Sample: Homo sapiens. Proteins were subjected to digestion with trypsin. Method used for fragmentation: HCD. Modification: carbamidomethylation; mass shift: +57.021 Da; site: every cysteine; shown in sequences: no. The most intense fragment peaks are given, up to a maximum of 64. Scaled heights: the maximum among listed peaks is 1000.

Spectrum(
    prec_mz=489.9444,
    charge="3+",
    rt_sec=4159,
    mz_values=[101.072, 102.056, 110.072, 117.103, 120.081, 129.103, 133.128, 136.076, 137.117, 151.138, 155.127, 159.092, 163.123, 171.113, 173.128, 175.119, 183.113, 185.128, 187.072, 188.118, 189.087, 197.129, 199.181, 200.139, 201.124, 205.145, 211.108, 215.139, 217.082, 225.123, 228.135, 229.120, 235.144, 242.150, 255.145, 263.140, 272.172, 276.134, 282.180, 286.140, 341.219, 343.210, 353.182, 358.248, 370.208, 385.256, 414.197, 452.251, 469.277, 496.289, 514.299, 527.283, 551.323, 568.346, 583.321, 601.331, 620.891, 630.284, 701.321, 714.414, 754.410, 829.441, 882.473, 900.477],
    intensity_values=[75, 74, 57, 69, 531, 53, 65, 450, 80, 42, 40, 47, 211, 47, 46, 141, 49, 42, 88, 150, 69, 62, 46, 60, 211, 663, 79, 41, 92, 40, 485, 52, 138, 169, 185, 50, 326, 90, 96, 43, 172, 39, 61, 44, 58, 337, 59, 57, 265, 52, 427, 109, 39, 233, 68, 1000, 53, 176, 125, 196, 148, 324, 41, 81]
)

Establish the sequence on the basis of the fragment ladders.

The 3+ precursor at m/z 489.9444 corresponds to a neutral mass of 1466.811 Da.

y series read C-terminus first; origin at water plus a proton (19.018):
y1 175.119: +156.101 = R
y2 272.172: +97.053 = P
y3 385.256: +113.084 = L/I
y4 514.299: +129.043 = E
y5 601.331: +87.032 = S
y6 714.414: +113.083 = L/I
y7 829.441: +115.027 = D
y8 900.477: +71.036 = A
Beyond the last y ion, up to the whole peptide (MH+): 567.34 = a gap, not read here

b series | from N-terminus | start H+ (1.007):
b2 228.135: +227.128 = possibly A + R, or L/I + N, or Q + V (order not shown)
b3 341.219: +113.084 = L/I
b4 469.277: +128.058 = Q
b5 568.346: +99.069 = V
b? 754.410: +186.064 = possibly W, or A + D, or E + G (order not shown)

These singly charged ions give only part of the sequence: <227.128>LQVADLSELPR. L stands for leucine or isoleucine, which have the same mass.

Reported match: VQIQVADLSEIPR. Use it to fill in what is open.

VQ weighs 227.127, for the gap of 227.128.
Calculated mass 1466.809 Da; observed 1466.811 Da.

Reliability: confident, 99%
Peaks accounted for: [(101.072, "Imm-Q"), (102.056, "Imm-E"), (171.113, "internal VA"), (173.128, "internal LS-CO"), (175.119, "y(1)"), (183.113, "internal LS-H2O"), (187.072, "internal AD"), (189.087, "internal SE-CO"), (200.139, "a(2)"), (201.124, "internal LS"), (211.108, "b(2)-NH3"), (217.082, "internal SE"), (228.135, "b(2)"), (229.120, "internal DL"), (242.150, "internal QI"), (255.145, "y(2)-NH3"), (272.172, "y(2)"), (286.140, "internal VAD"), (341.219, "b(3)"), (370.208, "internal QIQ"), (385.256, "y(3)"), (414.197, "internal QVAD"), (452.251, "b(4)-NH3"), (469.277, "b(4)"), (496.289, "y(4)-H2O"), (514.299, "y(4)"), (551.323, "b(5)-NH3"), (568.346, "b(5)"), (583.321, "y(5)-H2O"), (601.331, "y(5)"), (714.414, "y(6)"), (754.410, "b(7)"), (829.441, "y(7)"), (882.473, "y(8)-H2O"), (900.477, "y(8)")]